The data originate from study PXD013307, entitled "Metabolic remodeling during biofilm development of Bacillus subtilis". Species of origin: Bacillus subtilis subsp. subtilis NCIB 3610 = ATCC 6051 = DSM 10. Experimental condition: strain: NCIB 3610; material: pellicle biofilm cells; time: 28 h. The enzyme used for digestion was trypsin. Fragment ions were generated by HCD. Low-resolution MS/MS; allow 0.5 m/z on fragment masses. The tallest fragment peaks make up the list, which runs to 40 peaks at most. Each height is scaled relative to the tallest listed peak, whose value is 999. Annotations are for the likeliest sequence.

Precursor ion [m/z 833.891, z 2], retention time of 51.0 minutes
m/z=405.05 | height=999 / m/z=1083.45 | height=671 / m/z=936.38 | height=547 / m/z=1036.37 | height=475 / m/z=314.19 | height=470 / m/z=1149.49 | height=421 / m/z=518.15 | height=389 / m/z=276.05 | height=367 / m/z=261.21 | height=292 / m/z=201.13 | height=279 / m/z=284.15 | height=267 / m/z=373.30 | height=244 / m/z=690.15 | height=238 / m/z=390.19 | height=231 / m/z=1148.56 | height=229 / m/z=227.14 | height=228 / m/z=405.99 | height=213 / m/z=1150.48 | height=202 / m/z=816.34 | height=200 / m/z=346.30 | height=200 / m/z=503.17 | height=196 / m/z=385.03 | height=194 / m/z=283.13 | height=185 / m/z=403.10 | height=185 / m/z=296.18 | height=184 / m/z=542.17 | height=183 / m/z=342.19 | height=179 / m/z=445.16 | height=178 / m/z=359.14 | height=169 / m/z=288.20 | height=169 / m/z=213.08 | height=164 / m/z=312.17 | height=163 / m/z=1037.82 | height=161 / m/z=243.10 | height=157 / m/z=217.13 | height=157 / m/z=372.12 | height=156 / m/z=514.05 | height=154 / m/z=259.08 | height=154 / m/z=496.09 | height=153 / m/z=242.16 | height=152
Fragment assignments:
261.21,y2
390.19,y3
503.17,y4
1036.37,y9
1149.49,y10
276.05,b2
405.05,b3
518.15,b4
243.10,y2-H2O
372.12,y3-H2O
405.99,b3 isotope
1150.48,y10 isotope
Interpretation: DC(+57.02)EIISLDSMIENK
Estimated probability: 99%
Formula: C68H115N17O27S2
Matched intensity: 39%
From protein: Uncharacterized protein YdhI (ydhI, O05501)
Species: Bacillus subtilis
Precursor neutral mass: 1665.767 Da
Order not shown by the fragments: D1-C2, S6-M10, N13-K14